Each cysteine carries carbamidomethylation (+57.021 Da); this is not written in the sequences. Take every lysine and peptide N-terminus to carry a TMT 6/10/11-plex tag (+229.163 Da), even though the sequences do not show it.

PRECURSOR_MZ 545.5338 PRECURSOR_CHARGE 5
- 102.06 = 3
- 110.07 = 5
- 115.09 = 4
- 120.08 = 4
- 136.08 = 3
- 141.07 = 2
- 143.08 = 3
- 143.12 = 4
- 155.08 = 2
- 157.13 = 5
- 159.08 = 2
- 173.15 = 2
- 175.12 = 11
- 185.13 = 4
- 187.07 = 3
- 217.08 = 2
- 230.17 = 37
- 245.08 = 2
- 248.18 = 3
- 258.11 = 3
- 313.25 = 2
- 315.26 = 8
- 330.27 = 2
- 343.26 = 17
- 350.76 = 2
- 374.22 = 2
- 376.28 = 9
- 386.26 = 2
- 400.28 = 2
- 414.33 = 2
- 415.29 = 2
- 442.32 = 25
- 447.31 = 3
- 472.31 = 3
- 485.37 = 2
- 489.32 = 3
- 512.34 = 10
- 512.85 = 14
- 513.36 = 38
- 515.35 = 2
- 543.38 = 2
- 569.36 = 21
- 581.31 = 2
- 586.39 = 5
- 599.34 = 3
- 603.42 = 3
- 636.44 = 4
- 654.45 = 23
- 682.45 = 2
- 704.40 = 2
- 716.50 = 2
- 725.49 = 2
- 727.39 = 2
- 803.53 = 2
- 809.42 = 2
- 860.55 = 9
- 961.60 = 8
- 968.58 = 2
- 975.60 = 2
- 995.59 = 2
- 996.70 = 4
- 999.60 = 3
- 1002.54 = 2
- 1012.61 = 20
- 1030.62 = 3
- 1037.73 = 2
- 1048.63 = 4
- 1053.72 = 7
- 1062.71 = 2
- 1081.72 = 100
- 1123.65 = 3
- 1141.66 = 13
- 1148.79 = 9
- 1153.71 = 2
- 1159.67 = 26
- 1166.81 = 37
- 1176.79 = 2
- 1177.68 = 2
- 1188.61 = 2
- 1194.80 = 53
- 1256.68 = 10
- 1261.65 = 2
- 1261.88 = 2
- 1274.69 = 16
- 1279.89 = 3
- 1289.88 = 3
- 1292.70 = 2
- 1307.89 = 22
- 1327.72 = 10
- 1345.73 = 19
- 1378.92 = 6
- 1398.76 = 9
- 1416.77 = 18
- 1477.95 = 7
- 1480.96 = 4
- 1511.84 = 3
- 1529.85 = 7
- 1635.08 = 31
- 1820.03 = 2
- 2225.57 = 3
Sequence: IVAPGKGILAADE(-h2o)STGSIAKR
Certainty: 0.50
Also possible: IVAPGKGILAAD(-h2o)ESTGSIAKR 0.35
The doubt is over which residue is modified.
From protein: Fructose-bisphosphate aldolase A (ALDOA, P04075)
Protein positions: 23-43
Taxon: Homo sapiens
Observed mass: 2722.633 Da
Peak labels (top candidate): 1081.72 [b7], 1194.80 [b8], 513.36 [b3], 230.17 [cleaved tag], 1166.81 [a8], 1159.67 [y9], 442.32 [b2], 654.45 [b9++], 1307.89 [b9], 569.36 [int(PGKG)], 1345.73 [y11], 1416.77 [y12], 343.26 [b1], 1274.69 [y10], 512.85 [b6++], 175.12 [y1], 512.34 [int(PGK)], 1256.68 [y10-H2O], 1327.72 [y11-H2O], 860.55 [y6], 1398.76 [y12-H2O], 961.60 [y7], 315.26 [a1], 1529.85 [y13], 1053.72 [a7], 1378.92 [b10], 586.39 [y3-NH3], 157.13 [int(LA-CO)], 115.09 [int(AA-CO)], 185.13 [int(LA)], 1048.63 [y8], 143.08 [int(AA)], 187.07 [int(AD)], 1279.89 [a9], 1289.88 [b9-H2O], 603.42 [y3], 258.11 [int(AAD)], 472.31 [int(GKG)], 1511.84 [y13-H2O], 1030.62 [y8-H2O], 155.08 [int(PG)], 716.50 [y4], 485.37 [a3], 515.35 [y2-NH3], 141.07 [int(TG-H2O)], 803.53 [y5], 159.08 [int(TG)], 414.33 [a2], 725.49 [b11++], 682.45 [int(PGKGI)], 415.29 [int(GK)], 1176.79 [b8-H2O]

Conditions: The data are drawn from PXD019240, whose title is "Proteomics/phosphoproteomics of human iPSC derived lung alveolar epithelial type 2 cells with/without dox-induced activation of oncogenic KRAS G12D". This sample is of Homo sapiens origin. Conditions of this sample: strain: iPSC line with NKX2-1 GFP and SFTPC tdTomato reporters; material: iPSC-derived alveolar epithelial type 2 cells; genotype: doxycycline-inducible KRAS G12D in AAVS1; extract: whole proteome; tmt mix: doxycycline vs vehicle. Enzymatic digestion was performed using trypsin. MS instrument: Q Exactive HF-X. These are deconvoluted peaks, so an ion of higher charge, the precursor included, can appear at its 1+ m/z.